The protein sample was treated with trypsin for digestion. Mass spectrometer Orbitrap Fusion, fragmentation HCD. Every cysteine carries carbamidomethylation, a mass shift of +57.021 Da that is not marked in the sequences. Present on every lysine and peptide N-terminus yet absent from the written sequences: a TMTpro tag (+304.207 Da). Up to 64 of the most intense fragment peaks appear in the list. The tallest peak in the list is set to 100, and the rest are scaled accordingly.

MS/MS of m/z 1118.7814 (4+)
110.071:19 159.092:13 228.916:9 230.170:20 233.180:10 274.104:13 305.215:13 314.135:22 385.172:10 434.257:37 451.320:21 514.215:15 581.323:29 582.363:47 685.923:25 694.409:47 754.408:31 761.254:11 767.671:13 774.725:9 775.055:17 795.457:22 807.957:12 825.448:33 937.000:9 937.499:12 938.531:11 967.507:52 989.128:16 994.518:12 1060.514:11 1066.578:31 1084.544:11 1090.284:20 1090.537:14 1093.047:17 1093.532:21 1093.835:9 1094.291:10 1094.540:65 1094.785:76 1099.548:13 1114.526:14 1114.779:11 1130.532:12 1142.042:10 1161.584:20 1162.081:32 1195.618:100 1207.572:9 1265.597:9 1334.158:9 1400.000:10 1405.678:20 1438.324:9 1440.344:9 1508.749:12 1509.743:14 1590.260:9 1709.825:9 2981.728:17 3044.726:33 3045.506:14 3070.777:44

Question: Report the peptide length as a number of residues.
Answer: It contains 31 residues.

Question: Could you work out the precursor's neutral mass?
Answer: M = (m/z − 1.00728) × 4 = 4471.096 Da.

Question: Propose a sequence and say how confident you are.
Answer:
1) EFITGDVEPTDAESAWHS(ph)ENEEEDKLAGDMK (prob. 99%)

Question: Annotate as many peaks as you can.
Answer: 451.32 y1 | 582.36 y2 | 754.41 y4 | 825.45 y5 | 938.53 y6 | 685.92 y7^2 | 807.96 y9^2 | 937.00 y11^2 | 1142.04 y14^2 | 434.26 b1 | 581.32 b2 | 694.41 b3 | 795.46 b4 | 967.51 b6 | 1066.58 b7 | 1195.62 b8 | 1508.75 b11 | 1093.05 y14-H3PO4^2 | 1161.58 y15-H3PO4^2 | 1590.26 y23-H3PO4^2 | 1094.29 parent-H3PO4^4 | 1114.53 parent-NH3^4 | 274.10 TGD internal | 314.14 PTD internal | 385.17 PTDA internal | 514.22 PTDAE internal | 110.07 H immonium | 159.09 W immonium | 305.22 intact tag | 937.50 y11^2 isotope | 1114.78 parent-NH3^4 isotope | 1162.08 y15-H3PO4^2 isotope | 1509.74 b11 isotope